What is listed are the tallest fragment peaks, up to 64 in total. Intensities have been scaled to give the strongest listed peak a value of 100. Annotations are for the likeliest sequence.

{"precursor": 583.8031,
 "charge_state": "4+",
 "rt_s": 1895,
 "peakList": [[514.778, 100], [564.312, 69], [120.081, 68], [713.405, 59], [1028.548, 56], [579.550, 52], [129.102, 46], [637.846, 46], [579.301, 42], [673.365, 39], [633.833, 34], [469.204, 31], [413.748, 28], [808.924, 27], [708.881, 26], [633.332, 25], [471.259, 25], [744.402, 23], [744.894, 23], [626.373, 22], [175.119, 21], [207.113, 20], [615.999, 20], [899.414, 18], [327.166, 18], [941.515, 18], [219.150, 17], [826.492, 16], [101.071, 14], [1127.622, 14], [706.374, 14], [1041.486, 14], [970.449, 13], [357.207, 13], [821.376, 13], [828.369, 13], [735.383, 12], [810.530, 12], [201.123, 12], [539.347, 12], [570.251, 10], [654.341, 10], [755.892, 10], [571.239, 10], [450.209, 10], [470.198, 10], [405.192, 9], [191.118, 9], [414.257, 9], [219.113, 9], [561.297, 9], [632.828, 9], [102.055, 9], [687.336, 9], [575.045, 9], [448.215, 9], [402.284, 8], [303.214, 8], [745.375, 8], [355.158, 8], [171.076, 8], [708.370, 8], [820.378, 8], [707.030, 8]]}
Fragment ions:
175.119	y1 +R
303.214	y2 +K
402.284	y3 +V
626.373	y5 +SH
713.405	y6 +S
357.207	y6(2+)
826.492	y7 +I
413.748	y7(2+)
941.515	y8 +D
471.259	y8(2+)
1028.548	y9 +S
514.778	y9(2+)
1127.622	y10 +V
564.312	y10(2+)
637.846	y11(2+) +F
673.365	y12(2+) +A
708.881	y13(2+) +A
744.402	y14(2+) +A
808.924	y15(2+) +E
615.999	y17(3+) +TK
654.341	y18(3+) +D
706.374	y20(3+) +GV
735.383	y21(3+) +S
355.158	b4-NH3
469.204	b5-H2O
570.251	b6-H2O
571.239	b6-NH3
828.369	b8-NH3
899.414	b9-NH3
450.209	b9-NH3(2+)
970.449	b10-NH3
1041.486	b11-NH3
687.336	b14-H2O(2+)
101.071	a1
579.301	precursor-H2O(4+)
579.550	precursor-NH3(4+)
191.118	AF-CO internal
201.123	IS internal
219.113	AF internal
102.055	Imm-E
120.081	Imm-F
Best match: QSGVDTKEAAAFVSDISSHVKR (firm, 99%)
Calculated mass: 2331.1819 Da | Error: +0.6 ppm | Explained intensity: 75% | Protein's organism: Akkermansia muciniphila | Neutral mass: 2331.183 Da

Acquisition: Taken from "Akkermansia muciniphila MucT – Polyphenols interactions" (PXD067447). Source species: Akkermansia muciniphila ATCC BAA-835. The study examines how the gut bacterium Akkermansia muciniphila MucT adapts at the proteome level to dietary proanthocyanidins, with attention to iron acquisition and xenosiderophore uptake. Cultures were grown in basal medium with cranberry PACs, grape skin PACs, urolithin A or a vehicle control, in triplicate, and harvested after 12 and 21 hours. Sample details: strain: MucT (ATCC BAA-835); material: cells; medium: basal medium; treatment: vehicle control; time: 21 h. Cleavage enzyme: trypsin. The instrument was Orbitrap Exploris 480, and the fragmentation method was HCD.